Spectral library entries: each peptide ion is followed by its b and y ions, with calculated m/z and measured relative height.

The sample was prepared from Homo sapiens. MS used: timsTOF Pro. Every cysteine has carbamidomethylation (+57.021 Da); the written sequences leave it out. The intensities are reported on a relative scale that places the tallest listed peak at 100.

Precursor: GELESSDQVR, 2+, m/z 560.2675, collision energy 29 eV
274.187	4	y2
300.155	23	b3
402.246	13	y3
429.198	14	b4
516.230	6	b5
517.273	12	y4
603.262	2	b6
604.305	21	y5
691.337	100	y6
718.289	5	b7
820.380	54	y7
846.348	9	b8
933.464	1	y8

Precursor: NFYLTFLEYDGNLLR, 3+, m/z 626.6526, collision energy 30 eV
490.246	89	y8++
727.388	43	y12++
882.454	50	y14++
899.466	65	b7
979.484	100	y8
1028.509	18	b8

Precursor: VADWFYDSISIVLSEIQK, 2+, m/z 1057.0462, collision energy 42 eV
517.298	69	y4
619.287	41	b5
816.483	100	y7
1016.599	96	y9
1097.494	44	b9

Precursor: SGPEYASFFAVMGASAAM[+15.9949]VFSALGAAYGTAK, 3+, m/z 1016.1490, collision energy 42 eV
319.198	86	y3
376.219	60	y4
505.269	37	y11++
534.219	81	b5
539.282	56	y5
578.803	27	y12++
605.257	52	b6
610.320	73	y6
681.357	37	y7
692.289	89	b7
737.374	38	y15++
738.378	46	y8
816.409	100	y17++
839.357	38	b8
851.462	48	y9
880.438	29	y19++
922.499	41	y10
945.958	52	y20++
986.425	53	b9
995.492	56	y21++
1009.531	36	y11
1057.463	23	b10
1156.531	35	b11
1156.600	31	y12
1255.668	20	y13
1287.571	24	b12
1338.646	48	y27++